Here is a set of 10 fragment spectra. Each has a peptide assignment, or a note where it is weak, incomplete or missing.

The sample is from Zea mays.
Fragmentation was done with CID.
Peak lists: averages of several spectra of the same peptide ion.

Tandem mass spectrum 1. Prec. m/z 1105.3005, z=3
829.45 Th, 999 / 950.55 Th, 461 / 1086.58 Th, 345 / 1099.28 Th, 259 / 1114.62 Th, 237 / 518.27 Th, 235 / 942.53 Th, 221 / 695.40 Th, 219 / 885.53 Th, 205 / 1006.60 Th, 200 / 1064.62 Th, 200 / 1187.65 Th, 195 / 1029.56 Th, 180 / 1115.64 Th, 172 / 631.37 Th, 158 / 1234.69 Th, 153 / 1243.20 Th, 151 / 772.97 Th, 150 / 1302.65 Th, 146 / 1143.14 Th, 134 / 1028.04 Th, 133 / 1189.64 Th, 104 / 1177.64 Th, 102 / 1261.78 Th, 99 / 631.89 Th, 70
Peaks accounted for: y7 at 829.45; y10 at 1086.58; prec-H2O^3 at 1099.28; b22^2 at 1114.62; y4 at 518.27; y8 at 942.53; b18^2 at 885.53; b20^2 at 1006.60; y11 at 1187.65; y9 at 1029.56; y5 at 631.37; b25-NH3^2 at 1234.69; b25^2 at 1243.20; y12 at 1302.65; b23^2 at 1143.14; b24-H2O^2 at 1177.64; b13 at 1261.78
Hits:
- KLPLATPLAAATLPALNLELDTGSLPTLEELK (fairly high)
PTMs: none
Elemental formula: C151H257N35O47
Calculated mass: 3312.8796 Da

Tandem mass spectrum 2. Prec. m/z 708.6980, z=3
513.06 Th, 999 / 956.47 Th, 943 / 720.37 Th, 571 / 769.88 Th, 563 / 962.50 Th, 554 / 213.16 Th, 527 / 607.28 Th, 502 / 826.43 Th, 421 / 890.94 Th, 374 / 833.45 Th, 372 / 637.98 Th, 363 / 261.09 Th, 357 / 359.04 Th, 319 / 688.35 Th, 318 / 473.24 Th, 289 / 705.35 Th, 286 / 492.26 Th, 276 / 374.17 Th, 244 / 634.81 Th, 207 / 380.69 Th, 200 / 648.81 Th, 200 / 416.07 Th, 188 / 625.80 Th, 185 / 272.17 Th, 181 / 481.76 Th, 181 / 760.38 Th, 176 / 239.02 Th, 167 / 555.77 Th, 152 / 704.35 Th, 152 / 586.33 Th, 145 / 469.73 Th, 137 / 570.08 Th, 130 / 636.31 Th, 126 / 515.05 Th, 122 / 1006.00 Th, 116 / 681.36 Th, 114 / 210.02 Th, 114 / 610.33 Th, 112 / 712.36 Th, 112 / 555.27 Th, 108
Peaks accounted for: y16^2 at 956.47; y13^2 at 769.88; y8 at 962.50; b2 at 213.16; y14^2 at 826.43; y15^2 at 890.94; y16^3 at 637.98; y12^2 at 688.35; b4 at 473.24; int. MEL at 374.17; y8^2 at 481.76; b5 at 586.33; y5 at 636.31; y17^2 at 1006.00
Hits:
- IVMELYANEVPKTAENFR (fairly high)
PTMs: none
Elemental formula: C95H150N24O29S
Calculated mass: 2123.0721 Da

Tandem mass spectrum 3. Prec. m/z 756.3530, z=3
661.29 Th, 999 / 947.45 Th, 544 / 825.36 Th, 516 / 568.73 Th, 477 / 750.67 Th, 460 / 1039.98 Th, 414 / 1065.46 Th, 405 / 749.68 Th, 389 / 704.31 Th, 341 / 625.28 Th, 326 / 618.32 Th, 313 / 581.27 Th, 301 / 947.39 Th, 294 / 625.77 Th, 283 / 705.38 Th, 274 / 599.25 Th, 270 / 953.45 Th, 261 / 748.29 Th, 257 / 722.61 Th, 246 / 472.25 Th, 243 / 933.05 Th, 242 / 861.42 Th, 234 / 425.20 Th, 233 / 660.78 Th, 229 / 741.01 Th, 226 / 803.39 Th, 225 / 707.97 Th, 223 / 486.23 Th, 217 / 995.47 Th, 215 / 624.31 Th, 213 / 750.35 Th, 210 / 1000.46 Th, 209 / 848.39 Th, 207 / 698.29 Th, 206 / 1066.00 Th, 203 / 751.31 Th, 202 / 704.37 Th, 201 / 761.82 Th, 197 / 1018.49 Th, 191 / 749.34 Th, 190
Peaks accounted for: y9 at 947.45; b15^2 at 825.36; b9^2 at 568.73; prec-NH3^3 at 750.67; y19^2 at 1065.46; b12^2 at 704.31; b10^2 at 625.28; y5 at 618.32; b10^2 iso1 at 625.77; b11^2 at 660.78; y7 at 803.39; prec-H2O^3 at 750.35; y10-H2O at 1000.46; b7 at 848.39; y10 at 1018.49
Hits:
- HMQSNHIQC(+57.02)IASGGQPPNYK (fairly high)
PTMs: carbamidomethylation on C9
Elemental formula: C95H147N31O30S2
Calculated mass: 2266.0372 Da

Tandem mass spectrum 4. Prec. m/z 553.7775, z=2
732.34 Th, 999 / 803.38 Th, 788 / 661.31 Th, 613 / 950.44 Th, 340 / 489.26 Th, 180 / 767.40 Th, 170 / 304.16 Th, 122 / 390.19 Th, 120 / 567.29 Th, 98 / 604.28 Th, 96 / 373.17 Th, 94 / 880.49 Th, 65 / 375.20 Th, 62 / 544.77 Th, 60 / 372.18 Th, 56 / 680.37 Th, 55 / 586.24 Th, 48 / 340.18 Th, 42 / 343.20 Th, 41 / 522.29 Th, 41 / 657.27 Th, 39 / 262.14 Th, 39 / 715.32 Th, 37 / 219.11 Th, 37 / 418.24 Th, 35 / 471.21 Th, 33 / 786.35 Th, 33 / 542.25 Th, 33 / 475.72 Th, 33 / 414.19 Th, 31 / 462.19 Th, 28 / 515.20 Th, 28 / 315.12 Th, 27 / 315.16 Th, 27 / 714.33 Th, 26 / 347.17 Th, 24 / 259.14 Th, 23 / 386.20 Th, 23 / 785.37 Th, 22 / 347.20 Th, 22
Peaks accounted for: y7 at 732.34; y8 at 803.38; y6 at 661.31; y9 at 950.44; y4 at 489.26; b3 at 304.16; y3 at 390.19; y5 at 604.28; y3-NH3 at 373.17; b4 at 375.20; prec-H2O^2 at 544.77; y3-H2O at 372.18; y2 at 262.14; y7-NH3 at 715.32; int. FA at 219.11; y8-NH3 at 786.35; y9^2 at 475.72; int. AAGD at 315.12; y7-H2O at 714.33; int. FAAG at 347.17; y8-H2O at 785.37; a4 at 347.20
Hits:
- GVFAAGDVQDK (high)
PTMs: none
Elemental formula: C48H75N13O17
Calculated mass: 1105.5404 Da

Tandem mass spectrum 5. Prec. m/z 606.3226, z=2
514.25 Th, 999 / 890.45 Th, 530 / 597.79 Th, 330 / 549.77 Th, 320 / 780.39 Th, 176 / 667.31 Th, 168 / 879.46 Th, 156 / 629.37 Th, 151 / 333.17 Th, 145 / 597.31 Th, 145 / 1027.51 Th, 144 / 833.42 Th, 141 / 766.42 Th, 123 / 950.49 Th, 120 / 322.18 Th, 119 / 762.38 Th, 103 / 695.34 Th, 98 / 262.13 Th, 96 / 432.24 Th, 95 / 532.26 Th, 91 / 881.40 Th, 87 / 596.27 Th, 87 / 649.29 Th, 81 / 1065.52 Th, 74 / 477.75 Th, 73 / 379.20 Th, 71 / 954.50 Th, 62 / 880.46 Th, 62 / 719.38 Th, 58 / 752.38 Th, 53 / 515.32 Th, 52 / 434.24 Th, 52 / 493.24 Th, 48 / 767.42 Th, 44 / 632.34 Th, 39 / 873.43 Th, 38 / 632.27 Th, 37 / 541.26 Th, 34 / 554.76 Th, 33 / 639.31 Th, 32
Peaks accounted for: y10^2 at 514.25; y9 at 890.45; prec-NH3^2 at 597.79; y11^2 at 549.77; b8 at 780.39; b7 at 667.31; b9 at 879.46; y3 at 333.17; prec-H2O^2 at 597.31; y10 at 1027.51; y8 at 833.42; b10 at 950.49; b3 at 322.18; b8-H2O at 762.38; y2 at 262.13; y4 at 432.24; b7-H2O at 649.29; b11 at 1065.52; b4 at 379.20; b9 iso1 at 880.46; y7 at 719.38; a8 at 752.38; b5 at 493.24; y6 at 632.34; y11-NH3^2 at 541.26; a7 at 639.31
Hits:
- IAHGNSSIVADK (high)
PTMs: none
Elemental formula: C51H86N16O18
Calculated mass: 1210.6306 Da

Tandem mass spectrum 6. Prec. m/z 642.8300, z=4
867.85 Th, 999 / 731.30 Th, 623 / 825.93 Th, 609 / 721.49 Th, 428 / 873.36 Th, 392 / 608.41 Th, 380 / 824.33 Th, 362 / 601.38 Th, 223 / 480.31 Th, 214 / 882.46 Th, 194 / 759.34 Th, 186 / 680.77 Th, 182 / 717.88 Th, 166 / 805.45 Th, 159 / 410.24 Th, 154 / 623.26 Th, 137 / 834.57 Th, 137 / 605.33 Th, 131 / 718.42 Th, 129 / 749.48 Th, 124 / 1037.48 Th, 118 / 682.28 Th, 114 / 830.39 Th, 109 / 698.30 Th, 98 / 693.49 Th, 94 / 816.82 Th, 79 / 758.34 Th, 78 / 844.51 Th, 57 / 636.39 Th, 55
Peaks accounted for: y13^2 at 867.85; y11^2 at 731.30; b7 at 721.49; y6 at 873.36; b6 at 608.41; y12^2 at 824.33; int. PGVIL at 480.31; y10^2 at 680.77; y9^2 at 623.26; b8 at 834.57; y16^2 at 1037.48; a7 at 693.49; y5 at 758.34
Hits:
- IKPGVILLSWTDDEKDYQYER (high)
PTMs: none
Elemental formula: C117H178N28O37
Calculated mass: 2567.2908 Da

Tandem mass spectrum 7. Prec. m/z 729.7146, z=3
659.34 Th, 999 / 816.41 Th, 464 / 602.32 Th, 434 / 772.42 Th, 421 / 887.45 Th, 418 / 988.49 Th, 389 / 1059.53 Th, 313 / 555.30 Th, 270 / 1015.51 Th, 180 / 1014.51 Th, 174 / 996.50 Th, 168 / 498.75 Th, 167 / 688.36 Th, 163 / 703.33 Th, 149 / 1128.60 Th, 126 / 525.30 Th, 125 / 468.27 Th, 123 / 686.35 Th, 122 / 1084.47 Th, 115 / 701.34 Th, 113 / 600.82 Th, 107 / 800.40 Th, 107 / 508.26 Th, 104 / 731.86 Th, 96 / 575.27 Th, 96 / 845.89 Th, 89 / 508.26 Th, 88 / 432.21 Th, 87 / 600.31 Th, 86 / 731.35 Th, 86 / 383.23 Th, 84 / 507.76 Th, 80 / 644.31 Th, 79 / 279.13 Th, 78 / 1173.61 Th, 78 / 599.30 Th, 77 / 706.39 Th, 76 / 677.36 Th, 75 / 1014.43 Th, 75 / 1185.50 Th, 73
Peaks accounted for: y6 at 659.34; y5 at 602.32; y7 at 772.42; y8 at 887.45; y9 at 988.49; y10 at 1059.53; b10 at 1015.51; b7 at 688.36; b6 at 525.30; b5 at 468.27; int. PSAVGY at 575.27; y3 at 432.21; int. PTLA at 383.23; int. PTLATD at 599.30
Hits:
- IPSAVGYQ(+0.98)PTLATDLGGLQER (high)
PTMs: deamidation on Q8
Elemental formula: C96H155N25O33
Calculated mass: 2186.1219 Da

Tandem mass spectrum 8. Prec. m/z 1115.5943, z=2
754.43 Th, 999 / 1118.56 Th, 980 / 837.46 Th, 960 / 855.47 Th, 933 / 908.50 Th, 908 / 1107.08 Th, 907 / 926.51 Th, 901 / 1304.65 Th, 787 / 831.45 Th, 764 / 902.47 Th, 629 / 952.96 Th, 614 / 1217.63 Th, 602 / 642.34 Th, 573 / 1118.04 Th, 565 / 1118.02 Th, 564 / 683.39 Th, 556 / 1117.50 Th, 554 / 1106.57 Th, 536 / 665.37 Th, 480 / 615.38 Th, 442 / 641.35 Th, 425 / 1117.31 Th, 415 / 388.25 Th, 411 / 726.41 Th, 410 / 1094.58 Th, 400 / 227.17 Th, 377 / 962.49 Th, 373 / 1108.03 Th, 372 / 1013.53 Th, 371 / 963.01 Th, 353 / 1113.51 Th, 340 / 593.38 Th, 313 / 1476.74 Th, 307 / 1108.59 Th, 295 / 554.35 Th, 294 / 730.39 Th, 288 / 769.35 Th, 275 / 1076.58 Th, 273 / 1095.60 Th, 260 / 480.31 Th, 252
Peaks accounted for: b7 at 754.43; y10 at 1118.56; b8-H2O at 837.46; b8 at 855.47; b9-H2O at 908.50; prec-NH3^2 at 1107.08; b9 at 926.51; y12 at 1304.65; y7 at 831.45; y8 at 902.47; y18^2 at 952.96; y11 at 1217.63; b6 at 683.39; prec-H2O^2 at 1106.57; b6-H2O at 665.37; y5 at 615.38; y3 at 388.25; b11-H2O at 1094.58; b2 at 227.17; b10 at 1013.53; y14 at 1476.74; b5 at 554.35; y6 at 730.39; b11-H2O iso1 at 1095.60
Hits:
- ILVLDEATASVDTATDNLIQK (high)
PTMs: none
Elemental formula: C96H164N24O36
Calculated mass: 2229.1740 Da

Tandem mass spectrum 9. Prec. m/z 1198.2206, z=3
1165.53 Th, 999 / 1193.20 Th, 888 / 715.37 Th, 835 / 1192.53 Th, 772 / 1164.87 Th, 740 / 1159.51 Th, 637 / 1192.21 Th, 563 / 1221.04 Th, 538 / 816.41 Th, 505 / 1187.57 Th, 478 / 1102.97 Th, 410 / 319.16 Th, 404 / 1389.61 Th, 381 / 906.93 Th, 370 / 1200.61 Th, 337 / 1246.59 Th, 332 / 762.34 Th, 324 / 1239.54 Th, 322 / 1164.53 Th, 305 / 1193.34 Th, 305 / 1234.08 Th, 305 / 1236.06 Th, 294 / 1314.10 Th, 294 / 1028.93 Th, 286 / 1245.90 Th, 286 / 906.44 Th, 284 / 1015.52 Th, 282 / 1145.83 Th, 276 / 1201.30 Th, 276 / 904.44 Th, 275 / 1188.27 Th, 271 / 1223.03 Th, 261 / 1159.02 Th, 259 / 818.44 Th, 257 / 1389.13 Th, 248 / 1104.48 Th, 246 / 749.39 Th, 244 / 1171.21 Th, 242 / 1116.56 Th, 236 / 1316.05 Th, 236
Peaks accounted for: y6 at 715.37; y21^2 at 1192.53; b23^2 iso1 at 1159.51; prec-H2O^3 at 1192.21; y22^2 at 1221.04; y7 at 816.41; y3 at 319.16; b27^2 iso1 at 1389.61; y15^2 iso1 at 906.93; b21^2 at 1028.93; y15^2 at 906.44; y9 at 1015.52; b23^2 at 1159.02; b27^2 at 1389.13; b8 at 749.39; y10 at 1116.56; b26-H2O^2 at 1316.05
Hits:
- HTGPGVLSM(+15.99)ANAGPDTN(+0.98)GSQFFIC(+57.02)TAQTPWLDGK (medium)
- HTGPGVLSM(+15.99)AN(+0.98)AGPDTNGSQFFIC(+57.02)TAQTPWLDGK (very low)
The site of the modification is ambiguous.

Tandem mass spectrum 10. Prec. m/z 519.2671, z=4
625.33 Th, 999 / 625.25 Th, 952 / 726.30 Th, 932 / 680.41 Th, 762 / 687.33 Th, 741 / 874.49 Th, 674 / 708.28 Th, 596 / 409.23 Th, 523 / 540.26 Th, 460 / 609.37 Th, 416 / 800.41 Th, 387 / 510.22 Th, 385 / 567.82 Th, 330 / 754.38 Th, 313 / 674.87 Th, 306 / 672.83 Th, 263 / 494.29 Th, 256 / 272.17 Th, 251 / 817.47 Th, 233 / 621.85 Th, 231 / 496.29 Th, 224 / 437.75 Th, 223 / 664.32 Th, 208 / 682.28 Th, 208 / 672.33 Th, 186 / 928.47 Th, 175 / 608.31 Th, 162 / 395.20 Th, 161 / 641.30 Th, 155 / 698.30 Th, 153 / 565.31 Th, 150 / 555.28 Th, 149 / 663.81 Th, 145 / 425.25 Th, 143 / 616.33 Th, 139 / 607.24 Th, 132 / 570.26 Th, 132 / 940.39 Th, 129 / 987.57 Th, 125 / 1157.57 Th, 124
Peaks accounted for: y11^2 at 625.33; b6 at 625.25; b7 at 726.30; y6 at 680.41; y8 at 874.49; b7-H2O at 708.28; y5 at 609.37; b5 at 510.22; y10^2 at 567.82; y12^2 at 674.87; y9^2 at 494.29; y7 at 817.47; y4 at 496.29; y8^2 at 437.75; b4 at 395.20; a7 at 698.30; y3 at 425.25; y11-H2O^2 at 616.33; b6-H2O at 607.24; b9 at 940.39; y9 at 987.57
Hits:
- HGLSDDTVDFIGHALALHR (high)
PTMs: none
Elemental formula: C91H140N28O28
Calculated mass: 2073.0392 Da